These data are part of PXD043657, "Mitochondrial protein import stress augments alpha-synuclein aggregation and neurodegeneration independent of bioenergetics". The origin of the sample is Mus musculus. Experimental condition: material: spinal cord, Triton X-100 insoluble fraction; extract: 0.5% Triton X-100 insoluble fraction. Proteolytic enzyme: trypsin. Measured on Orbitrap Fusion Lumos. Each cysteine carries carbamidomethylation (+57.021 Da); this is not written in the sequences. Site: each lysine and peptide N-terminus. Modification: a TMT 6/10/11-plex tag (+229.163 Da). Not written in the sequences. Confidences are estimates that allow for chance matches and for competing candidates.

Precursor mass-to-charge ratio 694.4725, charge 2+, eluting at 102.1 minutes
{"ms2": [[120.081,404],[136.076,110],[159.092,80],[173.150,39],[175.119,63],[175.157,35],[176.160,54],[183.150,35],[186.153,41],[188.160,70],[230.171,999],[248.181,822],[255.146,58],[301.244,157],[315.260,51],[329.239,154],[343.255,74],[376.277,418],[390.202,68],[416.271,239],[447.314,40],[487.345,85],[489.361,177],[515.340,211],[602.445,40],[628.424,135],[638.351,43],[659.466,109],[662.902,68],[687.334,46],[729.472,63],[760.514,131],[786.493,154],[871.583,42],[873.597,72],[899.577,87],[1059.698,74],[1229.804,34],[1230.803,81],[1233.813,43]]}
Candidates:
#1 VSVLTGIIK - 0.99
Modifications: only the fixed ones | Chemical formula: C59[13C]8H120N12[15N]2O16 | Monoisotopic mass: 1386.9216 Da | Error: +6.4 ppm | Explained intensity: 59% | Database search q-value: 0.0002 | Species: Mus musculus | Stretches of unproven order: none
Marked peaks:
376.277	y1
489.361	y2
602.445	y3
659.466	y4
760.514	y5
873.597	y6
1059.698	y8
329.239	b1
416.271	b2
515.340	b3
628.424	b4
729.472	b5
786.493	b6
899.577	b7
301.244	a1
487.345	a3
871.583	a7
230.171	tag ion